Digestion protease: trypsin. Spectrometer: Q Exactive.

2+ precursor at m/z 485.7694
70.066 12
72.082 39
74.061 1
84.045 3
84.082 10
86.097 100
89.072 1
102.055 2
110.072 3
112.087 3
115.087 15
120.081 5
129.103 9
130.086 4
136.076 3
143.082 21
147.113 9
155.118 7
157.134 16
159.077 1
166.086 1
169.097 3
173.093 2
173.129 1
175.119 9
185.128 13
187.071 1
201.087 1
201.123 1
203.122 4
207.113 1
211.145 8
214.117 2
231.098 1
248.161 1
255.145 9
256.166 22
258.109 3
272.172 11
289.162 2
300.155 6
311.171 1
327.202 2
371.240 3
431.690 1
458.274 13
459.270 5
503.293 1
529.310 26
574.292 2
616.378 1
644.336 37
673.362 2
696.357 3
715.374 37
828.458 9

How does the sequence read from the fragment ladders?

Precursor: m/z 485.7694; charge: 2+; neutral mass: 969.524 Da.

We read the y series from the C-terminus, starting from water plus a proton (19.018):
y1 175.119: +156.101 = R
y2 272.172: +97.053 = P
y3 371.240: +99.068 = V
y4 458.274: +87.034 = S
y5 529.310: +71.036 = A
y6 644.336: +115.026 = D
y7 715.374: +71.038 = A
y8 828.458: +113.084 = L/I
Spacing between the final y ion and MH+: 142.07 = a mass that would fit A + A

The b ladder begins at 1.007 (a proton) and is read from the N-terminus:
b2 143.082: +142.075 = a mass that would fit A + A
b3 256.166: +113.084 = L/I
b4 327.202: +71.036 = A

These steps get as far as <gap 142.075>LADASVPR, leaving the gaps open. I and L are not distinguished.

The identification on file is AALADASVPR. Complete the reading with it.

AA weighs 142.074, for the gap of 142.075.
Its calculated mass is 969.524 Da, and the precursor gives 969.524.

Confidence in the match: confident, 99%
Explained peaks: imm. P at 70.07 | imm. V at 72.08 | imm. L/I at 86.10 | imm. R-NH3 at 112.09 | a2 at 115.09 | b2 at 143.08 | AL-CO internal at 157.13 | AS internal at 159.08 | y1 at 175.12 | AL internal at 185.13 | AD internal at 187.07 | y2-NH3 at 255.15 | b3 at 256.17 | ADA internal at 258.11 | y2 at 272.17 | LAD internal at 300.16 | b4 at 327.20 | y3 at 371.24 | y4 at 458.27 | y5 at 529.31 | y6 at 644.34 | y7 at 715.37 | y8 at 828.46